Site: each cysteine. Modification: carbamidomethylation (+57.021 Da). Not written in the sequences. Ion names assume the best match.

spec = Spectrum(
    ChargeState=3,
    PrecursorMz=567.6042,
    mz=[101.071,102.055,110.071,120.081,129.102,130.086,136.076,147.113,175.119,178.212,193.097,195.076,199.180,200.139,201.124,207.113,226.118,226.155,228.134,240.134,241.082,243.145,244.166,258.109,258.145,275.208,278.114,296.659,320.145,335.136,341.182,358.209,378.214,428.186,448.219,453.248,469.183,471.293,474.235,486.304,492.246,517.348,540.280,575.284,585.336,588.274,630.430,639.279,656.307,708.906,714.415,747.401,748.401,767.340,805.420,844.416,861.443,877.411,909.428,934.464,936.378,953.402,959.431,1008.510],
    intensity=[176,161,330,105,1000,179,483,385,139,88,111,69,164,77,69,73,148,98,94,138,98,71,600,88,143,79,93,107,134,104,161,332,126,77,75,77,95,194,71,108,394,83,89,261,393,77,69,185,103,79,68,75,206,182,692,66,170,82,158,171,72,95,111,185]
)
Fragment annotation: {"y1-H2O": 129.102, "y7": 805.420, "y2": 244.166, "imm Y": 136.076, "b4": 492.246, "y5": 585.336, "y1": 147.113, "y3": 358.209, "b5-CH4SO": 575.284, "y6": 748.401, "y4": 471.293, "b5": 639.279, "b6": 767.340, "y1-NH3": 130.086, "imm Q": 101.071, "y8": 934.464, "y3-NH3": 341.182, "imm E": 102.055, "b2": 258.145, "b2-H2O": 240.134, "b5(2+)": 320.145, "imm F": 120.081, "internal-GYN": 335.136, "y2-H2O": 226.155, "b8": 953.402, "internal-NI": 228.134, "internal-YN": 278.114, "internal-QE": 258.109, "internal-NI-CO": 200.139, "internal-GYNI": 448.219, "b8-NH3": 936.378, "b4-H2O": 474.235}
Peptide: KESFM(ox)QEGYNINPK
Probability correct: 99%
Competing matches: none found
Modified residues: oxidation on M5; Formula: C74H113N19O25S; Theoretical neutral mass: 1699.7876 Da; Precursor error: +1.9 ppm; Matched intensity: 69%; Cleavages seen: 11 of 13; Order taken from the database: K1-E2, S3-F4

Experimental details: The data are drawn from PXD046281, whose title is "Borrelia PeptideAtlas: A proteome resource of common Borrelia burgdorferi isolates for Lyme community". Sample organism: Borreliella burgdorferi.